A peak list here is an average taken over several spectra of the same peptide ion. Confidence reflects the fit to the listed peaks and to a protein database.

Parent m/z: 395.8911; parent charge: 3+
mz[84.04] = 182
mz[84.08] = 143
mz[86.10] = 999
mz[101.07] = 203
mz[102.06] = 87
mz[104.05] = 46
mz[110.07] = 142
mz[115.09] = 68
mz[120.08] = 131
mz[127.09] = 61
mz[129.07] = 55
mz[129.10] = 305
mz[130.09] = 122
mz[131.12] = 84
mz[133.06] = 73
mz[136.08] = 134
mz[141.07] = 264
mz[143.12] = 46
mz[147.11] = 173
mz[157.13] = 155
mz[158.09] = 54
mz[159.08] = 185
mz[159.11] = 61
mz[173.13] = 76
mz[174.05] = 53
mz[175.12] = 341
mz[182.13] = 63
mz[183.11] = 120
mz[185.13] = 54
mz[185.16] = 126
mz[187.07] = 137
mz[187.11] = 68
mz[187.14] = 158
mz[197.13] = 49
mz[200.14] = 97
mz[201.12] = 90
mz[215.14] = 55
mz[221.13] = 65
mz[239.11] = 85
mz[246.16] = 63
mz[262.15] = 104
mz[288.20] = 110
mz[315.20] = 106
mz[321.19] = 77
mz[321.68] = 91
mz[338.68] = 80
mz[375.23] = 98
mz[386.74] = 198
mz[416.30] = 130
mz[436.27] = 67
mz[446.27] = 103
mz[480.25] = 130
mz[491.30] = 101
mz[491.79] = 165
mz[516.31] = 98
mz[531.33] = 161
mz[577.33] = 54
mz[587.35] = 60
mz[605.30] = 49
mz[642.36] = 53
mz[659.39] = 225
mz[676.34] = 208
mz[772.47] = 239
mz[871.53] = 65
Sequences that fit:
* ADQVLQDKLR [0.99]
Matched intensity: 49% | Bonds covered: 8 of 9 | Order not shown by the fragments: A1-D2
Peak assignments:
84.04: immonium Q-17
84.08: immonium K-17
86.10: immonium L/I
101.07: immonium Q
158.09: y1-17
159.08: a2
175.12: y1
187.07: b2
200.14: y3-17^2
288.20: y2
321.19: y5-18^2
321.68: y5-17^2
386.74: y6^2
416.30: y3
436.27: y7^2
491.30: y8-18^2
491.79: y8-17^2
531.33: y4
642.36: y5-17
659.39: y5
772.47: y6
871.53: y7

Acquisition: Sample source (organism): Escherichia coli. Fragmentation type: HCD.